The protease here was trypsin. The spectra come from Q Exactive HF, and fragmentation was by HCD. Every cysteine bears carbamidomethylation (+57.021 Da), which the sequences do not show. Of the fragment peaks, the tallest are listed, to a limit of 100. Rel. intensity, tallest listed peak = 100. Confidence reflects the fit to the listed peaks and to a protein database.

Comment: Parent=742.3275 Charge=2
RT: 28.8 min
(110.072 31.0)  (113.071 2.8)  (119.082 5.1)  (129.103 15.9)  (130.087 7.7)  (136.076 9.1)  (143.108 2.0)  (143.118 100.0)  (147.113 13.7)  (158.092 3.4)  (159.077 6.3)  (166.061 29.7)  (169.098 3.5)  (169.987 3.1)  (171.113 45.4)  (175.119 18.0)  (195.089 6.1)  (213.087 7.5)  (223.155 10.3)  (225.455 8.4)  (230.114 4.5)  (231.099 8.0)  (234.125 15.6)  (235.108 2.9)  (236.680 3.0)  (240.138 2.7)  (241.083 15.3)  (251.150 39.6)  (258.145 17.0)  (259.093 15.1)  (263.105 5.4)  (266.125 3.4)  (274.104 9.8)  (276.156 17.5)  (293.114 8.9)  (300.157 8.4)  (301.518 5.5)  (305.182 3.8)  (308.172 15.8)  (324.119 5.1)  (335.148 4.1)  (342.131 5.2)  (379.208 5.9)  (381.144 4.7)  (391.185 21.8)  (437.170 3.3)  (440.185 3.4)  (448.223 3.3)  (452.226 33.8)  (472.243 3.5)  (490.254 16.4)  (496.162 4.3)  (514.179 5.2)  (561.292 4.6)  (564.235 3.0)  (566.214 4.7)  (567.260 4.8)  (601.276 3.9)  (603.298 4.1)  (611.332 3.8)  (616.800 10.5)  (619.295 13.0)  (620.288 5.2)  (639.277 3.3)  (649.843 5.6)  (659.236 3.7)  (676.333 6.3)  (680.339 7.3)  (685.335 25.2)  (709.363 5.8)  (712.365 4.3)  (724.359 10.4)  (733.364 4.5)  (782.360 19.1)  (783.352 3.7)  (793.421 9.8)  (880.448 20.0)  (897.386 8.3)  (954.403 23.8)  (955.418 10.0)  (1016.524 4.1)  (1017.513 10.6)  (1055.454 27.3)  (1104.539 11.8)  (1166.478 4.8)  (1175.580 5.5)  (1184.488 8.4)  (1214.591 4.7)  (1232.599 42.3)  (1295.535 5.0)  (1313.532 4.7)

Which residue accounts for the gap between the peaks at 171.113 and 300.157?
The step is 129.044; glutamate (E) has residue mass 129.043 and matches it.

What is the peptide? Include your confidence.
1. GIEETGDYEVDEK: very high

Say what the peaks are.
147.113 y1
276.156 y2
391.185 y3
490.254 y4
619.295 y5
782.360 y6
897.386 y7
954.403 y8
1055.454 y9
1184.488 y10
1313.532 y11
171.113 b2
300.157 b3
129.103 y1-H2O
130.087 y1-NH3
258.145 y2-H2O
472.243 y4-H2O
601.276 y5-H2O
440.185 y7-H2O 2+
1166.478 y10-H2O
1295.535 y11-H2O
143.118 a2
274.104 int(TGD)
437.170 int(TGDY)
136.076 imm. Y
Another precursor seems to contribute: IHGASHSLLDYNR, 2+, precursor 741.88. Ions: y1 175.119, b2 251.150, b3 308.172, b4 379.208, y3 452.226, b6 603.298, y5 680.339, y6 793.421, y7 880.448, y8 1017.513, y9 1104.539, y10 1175.580, y11 1232.599